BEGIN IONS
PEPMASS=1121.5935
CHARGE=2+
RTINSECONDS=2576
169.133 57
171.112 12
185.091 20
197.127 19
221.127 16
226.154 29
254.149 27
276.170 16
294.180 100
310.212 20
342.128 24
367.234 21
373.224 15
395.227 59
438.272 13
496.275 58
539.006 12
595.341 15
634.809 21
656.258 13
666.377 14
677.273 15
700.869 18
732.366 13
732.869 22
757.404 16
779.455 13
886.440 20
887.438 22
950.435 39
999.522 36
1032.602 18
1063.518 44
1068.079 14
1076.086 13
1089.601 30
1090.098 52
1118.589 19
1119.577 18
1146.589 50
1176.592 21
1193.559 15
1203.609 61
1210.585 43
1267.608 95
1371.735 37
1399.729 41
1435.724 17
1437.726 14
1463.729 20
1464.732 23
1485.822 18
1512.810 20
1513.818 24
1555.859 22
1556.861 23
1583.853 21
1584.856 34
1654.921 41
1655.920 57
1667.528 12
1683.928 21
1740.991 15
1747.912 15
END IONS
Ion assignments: y2 +FK = 294.180; y3 +T = 395.227; y4 +T = 496.275; y5 +V = 595.341; y6 +A = 666.377; y7 +L = 779.455; y10 +GPV = 1032.602; b7 = 950.435; b8 +I = 1063.518; b9 +F = 1210.585; b10 +G = 1267.608; b12 +PV = 1463.729; b12^2+ = 732.366; y2-H2O = 276.170; b7-CH4SO = 886.440; b8-CH4SO = 999.522; b9-CH4SO = 1146.589; b9-NH3 = 1193.559; b10-CH4SO = 1203.609; b12-CH4SO = 1399.729; b13-CH4SO = 1512.810; b14-CH4SO = 1583.853; a12 = 1435.724; prec-CH4SO^2+ = 1089.601; GPV internal = 254.149; PVL internal = 310.212; GPVL internal = 367.234; b12^2+ 13C = 732.869; b7-CH4SO 13C = 887.438; prec-CH4SO^2+ 13C = 1090.098; b12 13C = 1464.732; b13-CH4SO 13C = 1513.818; b14-CH4SO 13C = 1584.856
Proposed peptide: M(+15.99)RIFQEEIFGPVLAVTTFK
Posterior probability: 0.99
Molecular formula: C105H164N24O28S
Calculated monoisotopic mass: 2241.1868 Da
Mass error: -6.4 ppm
Intensity explained: 63%
Cleavages seen: 10 of 18
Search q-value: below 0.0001
Organism: Flavobacterium johnsoniae

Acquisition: This sample is of Flavobacterium johnsoniae UW101 origin. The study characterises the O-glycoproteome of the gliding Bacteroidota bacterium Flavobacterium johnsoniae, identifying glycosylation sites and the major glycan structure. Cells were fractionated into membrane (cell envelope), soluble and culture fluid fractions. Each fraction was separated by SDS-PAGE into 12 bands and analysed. Conditions of this sample: strain: UW101; material: soluble fraction; extract: SDS-PAGE gel bands, trypsin digest. Protease: trypsin. The measurements were made on Orbitrap Fusion Lumos.